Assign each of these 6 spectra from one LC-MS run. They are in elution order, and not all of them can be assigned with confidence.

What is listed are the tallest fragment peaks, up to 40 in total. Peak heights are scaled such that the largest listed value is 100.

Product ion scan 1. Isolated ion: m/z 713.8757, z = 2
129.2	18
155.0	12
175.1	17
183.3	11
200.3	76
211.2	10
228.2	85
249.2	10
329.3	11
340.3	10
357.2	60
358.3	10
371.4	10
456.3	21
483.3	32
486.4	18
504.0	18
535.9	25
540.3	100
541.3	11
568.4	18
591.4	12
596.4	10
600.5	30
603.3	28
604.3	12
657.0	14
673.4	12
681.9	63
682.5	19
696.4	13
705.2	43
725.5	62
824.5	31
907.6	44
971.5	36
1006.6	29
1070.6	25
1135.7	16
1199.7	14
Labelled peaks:
| m/z | ion |
|---|---|
| 175.1 | y1 |
| 483.3 | y5 |
| 540.3 | y6 |
| 725.5 | y7 |
| 824.5 | y8 |
| 971.5 | y9 |
| 486.4 | y9^2 |
| 1070.6 | y10 |
| 535.9 | y10^2 |
| 1199.7 | y11 |
| 600.5 | y11^2 |
| 657.0 | y12^2 |
| 228.2 | b2 |
| 357.2 | b3 |
| 456.3 | b4 |
| 603.3 | b5 |
| 591.4 | y11-18^2 |
| 211.2 | b2-17 |
| 340.3 | b3-17 |
| 200.3 | a2 |
| 329.3 | y3 or a3 |
| 705.2 | precursor-18^2 |
| 358.3 | b3 iso1 |
| 541.3 | y6 iso1 |
| 604.3 | b5 iso1 |
Candidate: NLEVM(ox)VK(cam)GPGPGR
Posterior probability: 75%
Precursor neutral mass: 1425.737 Da

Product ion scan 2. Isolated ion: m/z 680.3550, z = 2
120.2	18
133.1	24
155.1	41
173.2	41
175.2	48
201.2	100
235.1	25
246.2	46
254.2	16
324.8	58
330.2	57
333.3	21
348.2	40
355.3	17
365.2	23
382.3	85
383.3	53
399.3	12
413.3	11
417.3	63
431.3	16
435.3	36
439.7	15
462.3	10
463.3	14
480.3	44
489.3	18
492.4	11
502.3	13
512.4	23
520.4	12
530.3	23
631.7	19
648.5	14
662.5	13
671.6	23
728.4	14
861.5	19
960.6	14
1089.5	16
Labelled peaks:
| m/z | ion |
|---|---|
| 175.2 | y1 |
| 435.3 | y3 |
| 492.4 | y4 |
| 648.5 | y5 |
| 382.3 | y6^2 |
| 439.7 | y7^2 |
| 489.3 | y8^2 |
| 155.1 | b2 |
| 254.2 | b3 |
| 463.3 | b9^2 |
| 417.3 | y3-18 |
| 861.5 | y7-17 |
| 960.6 | y8-17 |
| 1089.5 | y9-17 |
| 365.2 | b4-18 |
| 355.3 | a4 |
| 671.6 | precursor-18^2 |
| 120.2 | immonium F |
Candidate: (+26)-AGVEVDDRGFIR
Posterior probability: 85%
Precursor mass error: +0.9 ppm
Precursor neutral mass: 1358.695 Da

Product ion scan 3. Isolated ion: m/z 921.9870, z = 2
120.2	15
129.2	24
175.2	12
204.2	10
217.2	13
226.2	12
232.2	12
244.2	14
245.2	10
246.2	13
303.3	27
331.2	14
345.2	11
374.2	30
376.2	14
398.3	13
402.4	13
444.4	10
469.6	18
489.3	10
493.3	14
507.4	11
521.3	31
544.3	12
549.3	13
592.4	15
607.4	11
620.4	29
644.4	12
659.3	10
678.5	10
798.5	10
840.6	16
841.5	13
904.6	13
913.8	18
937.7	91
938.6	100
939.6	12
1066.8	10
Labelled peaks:
| m/z | ion |
|---|---|
| 175.2 | y1 |
| 232.2 | y2 |
| 331.2 | y3 |
| 444.4 | y4 |
| 644.4 | y6 |
| 840.6 | y8 |
| 937.7 | y9 |
| 607.4 | b5 |
| 345.2 | b3-18 |
Candidate: FTNEN(deam)GNKPPVSLIVGR
Posterior probability: 75%
Precursor neutral mass: 1841.959 Da

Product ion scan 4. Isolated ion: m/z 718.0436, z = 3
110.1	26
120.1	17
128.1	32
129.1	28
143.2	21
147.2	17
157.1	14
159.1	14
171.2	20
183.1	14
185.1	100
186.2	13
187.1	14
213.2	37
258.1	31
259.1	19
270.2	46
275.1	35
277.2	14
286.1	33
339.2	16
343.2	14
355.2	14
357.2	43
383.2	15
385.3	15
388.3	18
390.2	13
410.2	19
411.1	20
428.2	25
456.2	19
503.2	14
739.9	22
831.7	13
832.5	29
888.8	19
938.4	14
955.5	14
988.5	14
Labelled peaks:
| m/z | ion |
|---|---|
| 147.2 | y1 |
| 275.1 | y2 |
| 390.2 | y3 |
| 503.2 | y4 |
| 955.5 | y8 |
| 213.2 | b2 |
| 270.2 | b3 |
| 383.2 | b4 |
| 258.1 | y2-17 |
| 938.4 | y8-17 |
| 185.1 | a2 |
| 355.2 | a4 |
| 110.1 | immonium H |
Candidate: IVGIDAVVLSTQ(deam)HAEDIDQK
Posterior probability: 60%
Alternatives: IVGIDAVVLSTQHAEDIDQK via the M+1 peak (confidence 20%)
Deamidation and a 13C precursor both add about 1 Da.
Precursor neutral mass: 2151.109 Da

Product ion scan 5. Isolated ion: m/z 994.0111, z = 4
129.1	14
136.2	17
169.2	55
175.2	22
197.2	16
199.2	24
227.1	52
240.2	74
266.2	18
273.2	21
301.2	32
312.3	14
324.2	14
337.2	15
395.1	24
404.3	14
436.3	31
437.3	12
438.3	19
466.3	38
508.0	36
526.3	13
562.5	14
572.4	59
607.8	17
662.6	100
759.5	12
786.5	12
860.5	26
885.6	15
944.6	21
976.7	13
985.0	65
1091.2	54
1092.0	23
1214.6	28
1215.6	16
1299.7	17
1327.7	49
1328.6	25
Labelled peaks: -
Candidate: unidentified
Precursor neutral mass: 3972.015 Da

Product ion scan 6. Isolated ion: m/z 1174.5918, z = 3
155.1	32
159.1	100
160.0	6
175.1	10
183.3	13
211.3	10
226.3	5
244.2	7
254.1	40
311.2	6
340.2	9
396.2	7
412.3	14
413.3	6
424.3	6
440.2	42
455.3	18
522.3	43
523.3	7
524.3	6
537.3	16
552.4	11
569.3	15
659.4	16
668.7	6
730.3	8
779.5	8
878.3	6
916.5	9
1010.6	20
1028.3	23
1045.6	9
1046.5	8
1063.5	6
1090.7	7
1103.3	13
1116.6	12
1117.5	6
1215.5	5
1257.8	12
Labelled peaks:
| m/z | ion |
|---|---|
| 175.1 | y1 |
| 522.3 | y4 |
| 659.4 | y5 |
| 730.3 | y6 |
| 916.5 | y7 |
| 1045.6 | y8 |
| 1116.6 | y9 |
| 1215.5 | y10 |
| 1010.6 | y17^2 |
| 1103.3 | y19^2 |
| 1257.8 | y22^2 |
| 1028.3 | y27^3 |
| 155.1 | b2 |
| 254.1 | b3 |
| 440.2 | b4 |
| 537.3 | b5 |
| 779.5 | b7 |
| 244.2 | y2-18 |
| 412.3 | a4 |
| 159.1 | immonium W |
| 1117.5 | y9 iso1 |
Candidate: (+26)-AGVWPLEDNPLVNAPHIQSELVAEWAHPYSR
Posterior probability: 90%
Precursor mass error: +0.2 ppm
Precursor neutral mass: 3520.754 Da

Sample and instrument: Origin (species): Salmonella phage SPN3US. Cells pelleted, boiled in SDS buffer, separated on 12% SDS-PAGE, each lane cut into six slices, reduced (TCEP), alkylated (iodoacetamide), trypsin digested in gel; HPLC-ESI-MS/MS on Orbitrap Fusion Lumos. Proteins were digested with trypsin. Data acquired on Orbitrap Fusion Lumos. Fragments were measured at unit resolution, so match them within 0.5 m/z.